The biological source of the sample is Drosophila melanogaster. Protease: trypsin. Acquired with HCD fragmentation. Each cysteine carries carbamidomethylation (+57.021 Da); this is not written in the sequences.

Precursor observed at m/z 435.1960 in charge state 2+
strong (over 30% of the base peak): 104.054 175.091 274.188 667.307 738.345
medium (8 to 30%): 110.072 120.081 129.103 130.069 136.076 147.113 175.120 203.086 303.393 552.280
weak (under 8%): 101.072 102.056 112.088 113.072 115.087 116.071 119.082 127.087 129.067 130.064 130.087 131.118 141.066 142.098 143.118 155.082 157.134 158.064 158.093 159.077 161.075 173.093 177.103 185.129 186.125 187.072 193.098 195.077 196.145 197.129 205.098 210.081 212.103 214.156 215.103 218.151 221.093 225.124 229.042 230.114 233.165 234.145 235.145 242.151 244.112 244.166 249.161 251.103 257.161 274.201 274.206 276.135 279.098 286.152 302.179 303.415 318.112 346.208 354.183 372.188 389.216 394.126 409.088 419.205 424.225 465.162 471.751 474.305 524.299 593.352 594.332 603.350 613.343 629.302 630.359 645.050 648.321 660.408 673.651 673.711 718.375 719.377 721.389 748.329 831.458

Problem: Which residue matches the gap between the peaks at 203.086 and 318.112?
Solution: gap=115.026; residue=aspartate (D); residue mass=115.027

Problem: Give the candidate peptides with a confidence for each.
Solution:
#1 MADYDVR	high, 99%

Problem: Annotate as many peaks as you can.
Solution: 274.19 is y2; 104.05 is immonium M; 738.35 is y6; 667.31 is y5; 175.09 is a2; 175.12 is y1; 552.28 is y4; 136.08 is immonium Y; 203.09 is b2; 318.11 is b3; 389.22 is y3; 257.16 is y2-NH3; 158.09 is y1-NH3; 394.13 is internal-DYD; 251.10 is internal-DY-CO; 372.19 is y3-NH3; 465.16 is internal-ADYD; 279.10 is internal-DY; 112.09 is immonium R-NH3; 215.10 is internal-DV; 159.08 is internal-AD-CO; 187.07 is internal-AD

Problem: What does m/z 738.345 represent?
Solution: That peak, m/z 738.345, is y6: the last 6 residues (ADYDVR), charge 1+.

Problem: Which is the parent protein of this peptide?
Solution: glutathione transferase (GstT3, E1JJS1), residues 222 to 228 (other genes whose proteins hold it: 2).